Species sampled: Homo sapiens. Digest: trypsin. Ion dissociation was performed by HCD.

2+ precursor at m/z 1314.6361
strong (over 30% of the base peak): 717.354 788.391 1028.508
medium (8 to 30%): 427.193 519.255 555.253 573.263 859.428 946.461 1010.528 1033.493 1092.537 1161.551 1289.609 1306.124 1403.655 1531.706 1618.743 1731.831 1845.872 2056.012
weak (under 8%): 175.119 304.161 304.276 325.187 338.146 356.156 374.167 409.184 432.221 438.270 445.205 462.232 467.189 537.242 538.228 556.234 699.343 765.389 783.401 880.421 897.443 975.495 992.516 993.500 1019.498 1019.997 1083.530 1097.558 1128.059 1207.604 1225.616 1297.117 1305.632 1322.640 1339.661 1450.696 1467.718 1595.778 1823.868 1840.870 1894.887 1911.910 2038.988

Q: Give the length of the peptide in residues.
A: Its length is 26 residues.

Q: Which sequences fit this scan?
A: GGTSAAQPLNLSQNQQSSAAPTSQER [very strong]

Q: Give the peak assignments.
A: 175.12 -> y1 | 304.16 -> y2 | 325.19 -> internal PLN | 356.16 -> b5-H2O | 374.17 -> b5 | 427.19 -> b6-H2O | 432.22 -> y3 | 438.27 -> internal PLNL | 445.21 -> b6 | 519.26 -> y4 | 555.25 -> b7-H2O | 556.23 -> b7-NH3 | 573.26 -> b7 | 699.34 -> y6-H2O | 717.35 -> y6 | 765.39 -> b9-H2O | 783.40 -> b9 | 788.39 -> y7 | 859.43 -> y8 | 880.42 -> b10-NH3 | 897.44 -> b10 | 946.46 -> y9 | 992.52 -> b11-H2O | 993.50 -> b11-NH3 | 1010.53 -> b11 | 1019.50 -> y19-H2O++ | 1020.00 -> y19-NH3++ | 1028.51 -> y19++ | 1033.49 -> y10 | 1083.53 -> y20-H2O++ | 1092.54 -> y20++ | 1097.56 -> b12 | 1128.06 -> y21++ | 1161.55 -> y11 | 1207.60 -> b13-H2O | 1225.62 -> b13 | 1289.61 -> y12 | 1305.63 -> precursor-H2O++ | 1306.12 -> precursor-NH3++ | 1322.64 -> b14-NH3 | 1339.66 -> b14 | 1403.66 -> y13 | 1450.70 -> b15-NH3 | 1467.72 -> b15 | 1531.71 -> y14 | 1595.78 -> b16 | 1618.74 -> y15 | 1731.83 -> y16 | 1823.87 -> b19-NH3 | 1840.87 -> b19 | 1845.87 -> y17 | 1894.89 -> b20-NH3 | 1911.91 -> b20 | 2038.99 -> y19-NH3 | 2056.01 -> y19

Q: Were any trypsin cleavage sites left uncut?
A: Count: 0.

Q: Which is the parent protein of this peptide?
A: Homeodomain-interacting protein kinase 1 (HIPK1, Q86Z02), residues 1036 to 1061.

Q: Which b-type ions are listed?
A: b5, b6, b7, b9, b10, b11, b12, b13, b14, b15, b16, b19 and b20.